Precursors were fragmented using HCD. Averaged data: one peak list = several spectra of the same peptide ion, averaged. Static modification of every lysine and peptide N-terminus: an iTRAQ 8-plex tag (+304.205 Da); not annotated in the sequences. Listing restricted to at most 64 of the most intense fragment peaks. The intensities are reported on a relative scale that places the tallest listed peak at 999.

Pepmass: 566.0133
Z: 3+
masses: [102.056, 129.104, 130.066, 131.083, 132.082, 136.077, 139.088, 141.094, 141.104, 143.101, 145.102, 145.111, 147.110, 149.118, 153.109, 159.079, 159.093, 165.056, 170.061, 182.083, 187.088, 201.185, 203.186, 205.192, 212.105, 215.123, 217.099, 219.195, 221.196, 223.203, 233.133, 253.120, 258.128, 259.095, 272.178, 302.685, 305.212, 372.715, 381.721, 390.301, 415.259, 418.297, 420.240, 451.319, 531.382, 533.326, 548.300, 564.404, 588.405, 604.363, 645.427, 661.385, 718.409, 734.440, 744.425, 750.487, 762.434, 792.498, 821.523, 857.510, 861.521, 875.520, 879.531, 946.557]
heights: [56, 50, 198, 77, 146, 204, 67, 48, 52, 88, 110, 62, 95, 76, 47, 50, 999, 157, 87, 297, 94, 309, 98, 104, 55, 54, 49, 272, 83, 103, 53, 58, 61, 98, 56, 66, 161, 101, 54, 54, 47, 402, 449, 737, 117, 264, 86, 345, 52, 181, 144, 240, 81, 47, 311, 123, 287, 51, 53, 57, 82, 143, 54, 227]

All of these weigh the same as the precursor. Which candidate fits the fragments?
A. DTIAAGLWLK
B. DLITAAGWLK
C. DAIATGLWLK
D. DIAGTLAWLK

Choose D, DIAGTLAWLK. Ion types: b and y; matched: 5 for A, 6 for B, 6 for C and 11 for D.

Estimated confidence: 0.99
Fragment annotation: 131.083 [internal GT-CO]; 159.079 [internal GT]; 159.093 [imm. W]; 258.128 [internal AW]; 305.212 [tag ion]; 420.240 [b1]; 451.319 [y1]; 533.326 [b2]; 564.404 [y2]; 604.363 [b3]; 661.385 [b4]; 734.440 [a5]; 744.425 [b5-H2O]; 750.487 [y3]; 762.434 [b5]; 821.523 [y4]; 857.510 [b6-H2O]; 875.520 [b6]; 946.557 [b7]